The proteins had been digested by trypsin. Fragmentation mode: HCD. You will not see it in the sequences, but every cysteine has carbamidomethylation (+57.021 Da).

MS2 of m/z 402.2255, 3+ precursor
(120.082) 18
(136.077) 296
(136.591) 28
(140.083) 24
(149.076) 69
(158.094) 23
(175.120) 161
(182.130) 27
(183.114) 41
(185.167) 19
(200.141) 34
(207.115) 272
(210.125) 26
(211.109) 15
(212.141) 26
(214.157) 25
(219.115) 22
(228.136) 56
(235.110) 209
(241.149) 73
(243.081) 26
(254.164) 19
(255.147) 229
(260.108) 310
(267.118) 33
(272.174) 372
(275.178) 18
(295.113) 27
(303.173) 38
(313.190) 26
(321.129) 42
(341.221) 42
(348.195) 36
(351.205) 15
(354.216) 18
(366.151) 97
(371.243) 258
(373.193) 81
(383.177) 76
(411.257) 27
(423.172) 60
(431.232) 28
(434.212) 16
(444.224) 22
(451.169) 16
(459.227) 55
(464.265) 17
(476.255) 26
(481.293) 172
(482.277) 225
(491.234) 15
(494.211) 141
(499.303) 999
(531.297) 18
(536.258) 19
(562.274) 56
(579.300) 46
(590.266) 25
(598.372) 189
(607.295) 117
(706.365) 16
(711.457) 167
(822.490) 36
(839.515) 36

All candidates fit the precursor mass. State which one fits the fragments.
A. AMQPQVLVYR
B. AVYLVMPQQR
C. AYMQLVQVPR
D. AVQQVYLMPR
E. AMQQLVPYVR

C: AYMQLVQVPR.

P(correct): 99%
Marked peaks: 175.120 y1 | 272.174 y2 | 136.591 y2++ | 371.243 y3 | 499.303 y4 | 598.372 y5 | 711.457 y6 | 839.515 y7 | 235.110 b2 | 366.151 b3 | 494.211 b4 | 607.295 b5 | 706.365 b6 | 158.094 y1-NH3 | 254.164 y2-H2O | 255.147 y2-NH3 | 354.216 y3-NH3 | 481.293 y4-H2O | 482.277 y4-NH3 | 822.490 y7-NH3 | 590.266 b5-NH3 | 207.115 a2 | 579.300 a5 | 200.141 VQ-CO internal | 228.136 VQ internal | 260.108 MQ internal | 267.118 YM-CO internal | 295.113 YM internal | 341.221 QLV internal | 373.193 MQL internal | 423.172 YMQ internal | 536.258 YMQL internal | 136.077 Y immonium